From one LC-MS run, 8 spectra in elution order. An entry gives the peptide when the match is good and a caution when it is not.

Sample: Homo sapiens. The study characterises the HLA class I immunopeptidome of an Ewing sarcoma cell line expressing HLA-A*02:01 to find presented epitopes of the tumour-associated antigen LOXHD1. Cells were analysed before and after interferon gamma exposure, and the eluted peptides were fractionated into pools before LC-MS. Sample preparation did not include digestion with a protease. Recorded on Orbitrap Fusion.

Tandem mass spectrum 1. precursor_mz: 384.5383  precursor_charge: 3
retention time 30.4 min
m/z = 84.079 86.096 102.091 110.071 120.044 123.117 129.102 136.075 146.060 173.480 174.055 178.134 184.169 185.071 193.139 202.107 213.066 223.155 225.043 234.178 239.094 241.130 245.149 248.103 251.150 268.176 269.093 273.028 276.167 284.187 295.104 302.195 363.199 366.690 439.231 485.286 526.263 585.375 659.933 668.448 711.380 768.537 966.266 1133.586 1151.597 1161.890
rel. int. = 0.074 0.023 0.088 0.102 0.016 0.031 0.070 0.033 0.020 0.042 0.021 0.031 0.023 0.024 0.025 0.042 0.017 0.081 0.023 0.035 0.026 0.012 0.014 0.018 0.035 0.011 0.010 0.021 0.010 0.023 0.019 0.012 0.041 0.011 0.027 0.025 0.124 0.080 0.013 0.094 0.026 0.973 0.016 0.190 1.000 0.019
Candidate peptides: no peptide assigned

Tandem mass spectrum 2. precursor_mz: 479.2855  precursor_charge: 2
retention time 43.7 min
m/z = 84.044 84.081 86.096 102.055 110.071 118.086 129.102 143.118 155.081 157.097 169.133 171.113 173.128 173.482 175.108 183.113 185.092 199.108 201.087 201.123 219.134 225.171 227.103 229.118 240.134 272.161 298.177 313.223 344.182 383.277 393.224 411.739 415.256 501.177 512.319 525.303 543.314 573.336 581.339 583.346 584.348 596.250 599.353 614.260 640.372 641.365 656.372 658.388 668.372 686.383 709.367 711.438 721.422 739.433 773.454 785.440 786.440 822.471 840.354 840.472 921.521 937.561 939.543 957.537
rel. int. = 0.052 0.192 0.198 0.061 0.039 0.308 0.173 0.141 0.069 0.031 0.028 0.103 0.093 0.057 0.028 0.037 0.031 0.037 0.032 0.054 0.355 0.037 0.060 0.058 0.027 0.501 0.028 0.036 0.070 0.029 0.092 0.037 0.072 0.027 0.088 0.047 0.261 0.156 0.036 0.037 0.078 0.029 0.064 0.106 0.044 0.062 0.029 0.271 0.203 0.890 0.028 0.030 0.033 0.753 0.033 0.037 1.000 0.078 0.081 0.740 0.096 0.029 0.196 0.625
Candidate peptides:
#1 KAITEPVTV (confidence 90%)
Modified residues: none | Formula: C43H76N10O14 | Order not shown by the fragments: K1-I3, T4-E5
Fragment matches:
- 84.044: imm E-H2O
- 84.081: imm K-NH3
- 86.096: imm L/I
- 102.055: imm E
- 118.086: y1
- 183.113: b2-NH3
- 201.123: y2-H2O
- 219.134: y2
- 272.161: b5++
- 298.177: internal PVT
- 313.223: b3
- 344.182: internal ITE
- 411.739: b8-H2O++
- 415.256: y4
- 525.303: b5-H2O
- 543.314: b5
- 640.372: b6
- 711.438: a7
- 721.422: b7-H2O
- 739.433: b7
- 822.471: b8-H2O

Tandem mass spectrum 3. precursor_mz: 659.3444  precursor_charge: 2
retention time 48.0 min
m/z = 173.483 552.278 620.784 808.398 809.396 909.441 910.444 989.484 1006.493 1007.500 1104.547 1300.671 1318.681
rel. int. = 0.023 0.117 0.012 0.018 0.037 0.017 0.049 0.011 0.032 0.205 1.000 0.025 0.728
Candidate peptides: no reliable match

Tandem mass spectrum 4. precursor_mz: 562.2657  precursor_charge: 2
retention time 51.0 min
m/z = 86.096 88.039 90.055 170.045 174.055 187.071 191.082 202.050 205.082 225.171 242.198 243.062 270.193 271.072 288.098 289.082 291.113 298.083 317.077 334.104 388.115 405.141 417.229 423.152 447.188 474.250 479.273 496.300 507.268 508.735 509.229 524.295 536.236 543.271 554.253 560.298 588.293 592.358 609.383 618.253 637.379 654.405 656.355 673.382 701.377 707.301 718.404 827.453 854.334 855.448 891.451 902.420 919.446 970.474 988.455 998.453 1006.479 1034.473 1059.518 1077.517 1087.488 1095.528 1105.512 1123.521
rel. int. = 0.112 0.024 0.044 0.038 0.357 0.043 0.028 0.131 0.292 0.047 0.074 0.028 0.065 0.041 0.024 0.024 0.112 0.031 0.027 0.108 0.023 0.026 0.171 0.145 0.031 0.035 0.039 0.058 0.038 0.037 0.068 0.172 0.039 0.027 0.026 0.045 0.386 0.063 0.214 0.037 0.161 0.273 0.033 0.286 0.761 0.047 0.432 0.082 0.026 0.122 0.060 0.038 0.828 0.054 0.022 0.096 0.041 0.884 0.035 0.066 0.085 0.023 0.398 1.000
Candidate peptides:
#1 ASRSWLSMDA (confidence 85%)
Modified residues: none | Formula: C47H74N14O16S | Order not shown by the fragments: A1-W5, S7-M8
Fragment matches:
- 86.096: imm L/I
- 88.039: imm D
- 90.055: y1
- 187.071: y2-H2O
- 205.082: y2
- 334.104: internal SMD
- 405.141: y4-H2O
- 423.152: y4
- 447.188: internal LSMD
- 508.735: b9-H2O++
- 509.229: b9-NH3++
- 536.236: y5
- 560.298: a5
- 588.293: b5
- 673.382: a6
- 701.377: b6
- 891.451: a8
- 902.420: b8-NH3
- 919.446: b8
- 1006.479: a9
- 1034.473: b9
- 1123.521: prec

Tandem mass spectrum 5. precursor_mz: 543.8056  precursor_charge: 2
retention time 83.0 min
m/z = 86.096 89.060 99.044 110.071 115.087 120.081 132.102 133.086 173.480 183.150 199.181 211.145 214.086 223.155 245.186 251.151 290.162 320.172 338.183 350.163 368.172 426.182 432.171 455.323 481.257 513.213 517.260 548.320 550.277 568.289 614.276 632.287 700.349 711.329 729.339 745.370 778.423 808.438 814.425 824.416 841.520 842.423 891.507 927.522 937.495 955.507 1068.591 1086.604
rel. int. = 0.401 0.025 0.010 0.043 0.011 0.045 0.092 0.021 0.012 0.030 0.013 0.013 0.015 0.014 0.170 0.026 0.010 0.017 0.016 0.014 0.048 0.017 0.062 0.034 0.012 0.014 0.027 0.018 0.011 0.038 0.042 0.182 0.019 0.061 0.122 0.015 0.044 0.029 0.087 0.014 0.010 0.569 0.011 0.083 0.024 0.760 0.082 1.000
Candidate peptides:
#1 FM(ox)HLSPILL (confidence 95%)
Modified residues: oxidation on M2 | Formula: C52H83N11O12S | Order not shown by the fragments: F1-H3, L4-S5
Fragment matches:
- 86.096: imm L/I
- 110.071: imm H
- 120.081: imm F
- 132.102: y1
- 183.150: internal PI-CO
- 211.145: internal PI
- 223.155: internal HL-CO
- 245.186: y2
- 251.151: internal HL
- 320.172: internal HLS-H2O
- 338.183: internal HLS
- 368.172: b3-CH4SO
- 432.171: b3
- 455.323: y4
- 481.257: b4-CH4SO
- 568.289: b5-CH4SO
- 614.276: b5-H2O
- 632.287: b5
- 711.329: b6-H2O
- 729.339: b6
- 778.423: b7-CH4SO
- 814.425: a7
- 824.416: b7-H2O
- 842.423: b7
- 891.507: b8-CH4SO
- 937.495: b8-H2O
- 955.507: b8
- 1086.604: prec

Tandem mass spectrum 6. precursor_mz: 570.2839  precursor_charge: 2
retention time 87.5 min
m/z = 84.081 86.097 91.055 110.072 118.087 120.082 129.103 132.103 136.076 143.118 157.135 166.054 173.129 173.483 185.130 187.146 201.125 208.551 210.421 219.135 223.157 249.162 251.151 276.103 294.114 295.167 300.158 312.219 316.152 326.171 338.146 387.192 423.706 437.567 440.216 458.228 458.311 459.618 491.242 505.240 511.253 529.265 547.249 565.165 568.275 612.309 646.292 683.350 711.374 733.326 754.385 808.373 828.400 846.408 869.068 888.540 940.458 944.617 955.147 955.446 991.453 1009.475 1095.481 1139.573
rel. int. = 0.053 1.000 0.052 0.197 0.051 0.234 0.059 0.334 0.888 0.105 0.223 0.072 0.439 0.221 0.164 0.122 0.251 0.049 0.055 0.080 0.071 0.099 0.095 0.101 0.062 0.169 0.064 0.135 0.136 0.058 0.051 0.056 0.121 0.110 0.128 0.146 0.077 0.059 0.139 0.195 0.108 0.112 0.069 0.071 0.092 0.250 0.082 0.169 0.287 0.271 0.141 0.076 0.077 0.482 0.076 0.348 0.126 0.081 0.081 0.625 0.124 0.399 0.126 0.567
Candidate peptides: unassigned
A peptide near this m/z would explain some peaks: SLDAAAGM(ox)LYL, 2+, precursor 570.78. Ions: y1 132.103, b2 201.125, y2 295.167, b3 316.152, b5 458.228, b6 529.265, y5 612.309, y7 754.385, b9 846.408

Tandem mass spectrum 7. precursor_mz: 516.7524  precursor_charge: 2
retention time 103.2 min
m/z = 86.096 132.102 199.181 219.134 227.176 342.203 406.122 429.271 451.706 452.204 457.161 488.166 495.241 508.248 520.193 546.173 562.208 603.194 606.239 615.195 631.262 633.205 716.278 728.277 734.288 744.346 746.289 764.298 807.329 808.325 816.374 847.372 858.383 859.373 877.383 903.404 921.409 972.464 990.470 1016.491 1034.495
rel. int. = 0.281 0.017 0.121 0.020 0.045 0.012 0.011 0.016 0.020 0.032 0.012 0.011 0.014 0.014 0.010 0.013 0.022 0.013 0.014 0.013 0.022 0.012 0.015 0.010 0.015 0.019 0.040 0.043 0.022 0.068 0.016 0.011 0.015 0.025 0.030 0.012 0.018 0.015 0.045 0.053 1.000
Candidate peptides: no peptide assigned

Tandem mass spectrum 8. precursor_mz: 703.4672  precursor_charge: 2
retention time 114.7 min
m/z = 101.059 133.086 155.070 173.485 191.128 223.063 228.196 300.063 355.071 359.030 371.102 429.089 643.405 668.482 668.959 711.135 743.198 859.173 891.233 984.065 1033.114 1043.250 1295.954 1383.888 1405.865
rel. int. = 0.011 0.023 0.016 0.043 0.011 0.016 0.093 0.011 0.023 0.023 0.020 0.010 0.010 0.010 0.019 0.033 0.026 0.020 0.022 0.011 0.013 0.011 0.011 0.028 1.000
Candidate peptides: not identified